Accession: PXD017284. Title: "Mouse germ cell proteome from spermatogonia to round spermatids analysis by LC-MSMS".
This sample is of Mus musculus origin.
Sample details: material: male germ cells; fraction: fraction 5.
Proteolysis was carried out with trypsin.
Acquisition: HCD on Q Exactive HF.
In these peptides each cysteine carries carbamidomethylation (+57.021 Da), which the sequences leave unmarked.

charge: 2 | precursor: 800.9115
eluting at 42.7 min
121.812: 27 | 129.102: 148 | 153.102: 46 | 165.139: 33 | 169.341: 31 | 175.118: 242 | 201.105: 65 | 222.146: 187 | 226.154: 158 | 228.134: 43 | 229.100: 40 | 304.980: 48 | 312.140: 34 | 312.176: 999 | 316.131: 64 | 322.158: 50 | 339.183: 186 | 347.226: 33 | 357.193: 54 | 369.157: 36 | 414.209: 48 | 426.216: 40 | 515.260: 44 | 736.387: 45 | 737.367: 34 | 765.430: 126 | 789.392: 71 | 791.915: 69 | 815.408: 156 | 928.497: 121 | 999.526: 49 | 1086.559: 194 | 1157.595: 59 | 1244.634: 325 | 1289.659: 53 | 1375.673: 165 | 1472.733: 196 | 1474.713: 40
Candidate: KPMSASALFIQDHR
Confidence in the match: 99%
Runners-up: none
Molecular formula: C70H113N21O20S
Mass error: -6.7 ppm
Matched intensity: 75%
Source protein: PMS1 homolog 1, mismatch repair system component (Pms1, Q8K119)
Protein's organism: Mus musculus
Peak labels: 175.118 = y1 +R, 312.176 = y2 +H, 815.408 = y6, 928.497 = y7 +L, 999.526 = y8 +A, 1086.559 = y9 +S, 1157.595 = y10 +A, 1244.634 = y11 +S, 1375.673 = y12 +M, 1472.733 = y13 +P, 226.154 = b2 +KP, 357.193 = b3 +M, 515.260 = b5 +SA, 1289.659 = b12, 339.183 = b3-H2O, 426.216 = b4-H2O, 791.915 = parent-H2O++, 201.105 = int. PM-CO, 229.100 = int. PM, 316.131 = int. PMS